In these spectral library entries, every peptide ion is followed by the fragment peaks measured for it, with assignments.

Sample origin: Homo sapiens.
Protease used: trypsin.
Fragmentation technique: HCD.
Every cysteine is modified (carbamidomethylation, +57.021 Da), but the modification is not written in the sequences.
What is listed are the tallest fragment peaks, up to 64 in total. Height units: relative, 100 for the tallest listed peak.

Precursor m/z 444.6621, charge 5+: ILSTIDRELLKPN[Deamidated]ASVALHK
102.055 5 E immonium
110.072 22 H immonium
115.087 6
116.071 14
120.081 21
123.081 6
129.102 50 y1-H2O
130.086 9 y1-NH3
133.064 4
136.076 10
143.082 13
143.118 8
147.113 18 y1
157.133 4
161.092 12
167.055 15
169.086 7
171.113 14
173.129 8
175.119 9
184.976 12
189.087 7
199.180 38 a2
201.123 8
213.086 5
226.180 8
227.175 9 b2
228.134 6
251.149 4
266.161 6 y2-H2O
284.171 11 y2
291.934 5
294.182 6
295.891 4
333.945 13
336.932 7
339.902 9
341.014 6
359.028 100
381.911 5
397.252 5 y3
429.087 15
460.249 4 y9-H2O++
468.294 9 y4
469.256 14 y9++
540.803 7
551.318 10
564.644 4 y15+++
591.323 4
602.349 9 y16+++
634.835 5
636.019 4 y17+++
636.369 5
665.040 8 y18+++
721.425 18
725.430 15 y7
726.422 4
740.431 5 p+++
778.445 55
779.432 4
841.476 5
928.504 8 b8
929.491 4
937.507 8 y9
Match confidence: firm

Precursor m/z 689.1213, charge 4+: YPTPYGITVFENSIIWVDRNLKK
199.180 35 int. II-CO
200.138 16 int. NL-CO
201.122 35 int. TV
219.148 13
227.173 15 int. II
228.132 16 int. NL
233.127 19 a2
243.132 13
244.090 12 int. EN
249.121 34 int. FE-CO
261.120 17 b2
275.206 30 y2
277.118 20 int. FE
297.152 17 int. NSI-H2O
315.165 37 int. NSI
318.143 20 int. PYG
344.156 13 b3-H2O
403.231 17
409.216 12
431.228 15 int. PYGI
438.217 13
460.179 12
508.284 15
514.263 14 int. IWVD
529.806 16 y8++
586.272 17
586.354 29 y9++
611.315 13
627.352 16
643.392 12
655.356 41
658.429 38 y5
670.356 12
679.298 58 b6
686.905 14
734.917 13 y12-NH3++
742.379 62
743.412 53 y12++
745.395 14
764.393 14 a7
773.457 12 y6
792.391 44 b7
799.433 15 y13-NH3++
807.946 36 y13++
808.454 42 y13++ iso1
827.464 13
828.116 14
841.430 13
872.512 37 y7
872.969 14 y14-NH3++
873.482 17
875.426 96 b8-H2O
881.482 100 y14++
893.434 48 b8
905.450 15
912.500 42
931.514 12
974.493 17 b9-H2O
981.535 16 y16++
992.488 59 b9
1025.581 16
1058.607 84 y8
1171.691 74 y9
1172.672 40
Match confidence: firm

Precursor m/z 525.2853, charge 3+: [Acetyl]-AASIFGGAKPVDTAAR
111.092 3
120.081 8 F immonium
129.102 41
137.116 1
139.087 6
141.102 2
157.097 36 a2
159.076 2 int. AS
167.081 10 b2-H2O
169.133 2 int. PV-CO
173.128 13 int. SI-CO
175.119 5 y1
185.092 24 b2
197.128 2 int. PV
200.139 6 int. AK
201.123 6 int. SI
205.097 2 int. FG
233.165 3 int. IF-CO
236.103 3
244.129 3 a3
254.113 24 b3-H2O
254.149 3
257.161 1 int. GAK
261.160 1 int. IF
262.118 8 int. FGG
272.124 23 b3
305.161 7
314.182 2 int. GGAK
317.193 2 y3
321.192 6
333.155 10 int. FGGA
339.202 5
349.186 2
357.213 3 a4
365.198 8 y7++
367.197 10 b4-H2O
385.208 4 b4
418.241 24 y4
429.246 6 y8++
444.223 2
461.251 4
493.275 5 y10++
505.277 1
515.261 2 y5-H2O
521.786 34 y11++
533.268 10 y5
586.314 2 y12-H2O++
595.319 76 y12++
604.333 1
632.336 4 y6
651.862 15 y13++
686.370 2 y14-H2O++
695.377 48 y14++
704.388 2
721.891 2 y15-H2O++
729.388 100 y7
739.397 3
772.398 3
857.484 9 y8
928.522 2 y9
972.515 2
985.542 4 y10
1042.564 10 y11
1189.632 6 y12
Match confidence: firm